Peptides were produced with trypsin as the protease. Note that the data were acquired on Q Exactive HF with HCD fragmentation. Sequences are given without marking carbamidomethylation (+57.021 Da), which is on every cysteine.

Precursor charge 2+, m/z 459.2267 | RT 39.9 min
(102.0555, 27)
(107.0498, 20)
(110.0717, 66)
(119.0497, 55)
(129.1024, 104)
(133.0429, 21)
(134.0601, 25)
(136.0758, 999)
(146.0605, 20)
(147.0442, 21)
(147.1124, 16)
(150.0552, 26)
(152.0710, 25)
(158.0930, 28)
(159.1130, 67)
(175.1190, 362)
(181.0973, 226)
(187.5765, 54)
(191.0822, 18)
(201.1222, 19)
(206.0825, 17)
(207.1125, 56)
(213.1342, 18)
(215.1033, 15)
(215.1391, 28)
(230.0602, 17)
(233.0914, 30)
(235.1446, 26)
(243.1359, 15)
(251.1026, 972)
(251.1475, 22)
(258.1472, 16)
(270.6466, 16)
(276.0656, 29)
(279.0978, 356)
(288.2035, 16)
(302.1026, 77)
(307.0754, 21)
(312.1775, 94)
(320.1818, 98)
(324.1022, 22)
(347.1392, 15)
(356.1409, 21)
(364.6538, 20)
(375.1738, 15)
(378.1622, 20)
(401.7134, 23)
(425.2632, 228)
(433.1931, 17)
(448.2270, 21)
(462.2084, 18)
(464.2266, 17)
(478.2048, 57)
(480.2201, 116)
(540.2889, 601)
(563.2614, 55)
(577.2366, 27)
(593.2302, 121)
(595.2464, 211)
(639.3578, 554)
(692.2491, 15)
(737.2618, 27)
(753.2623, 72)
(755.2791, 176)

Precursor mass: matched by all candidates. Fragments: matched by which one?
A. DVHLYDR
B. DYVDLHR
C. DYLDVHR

Option B, DYVDLHR.

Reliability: firm
Identified fragments:
- y1, 175.1190
- y2, 312.1775
- y3, 425.2632
- y4, 540.2889
- y4²⁺, 270.6466
- y5, 639.3578
- y5²⁺, 320.1818
- y6²⁺, 401.7134
- b2, 279.0978
- b3, 378.1622
- y1-NH3, 158.0930
- a2, 251.1026
- int(VD), 215.1033
- imm. H, 110.0717
- imm. Y, 136.0758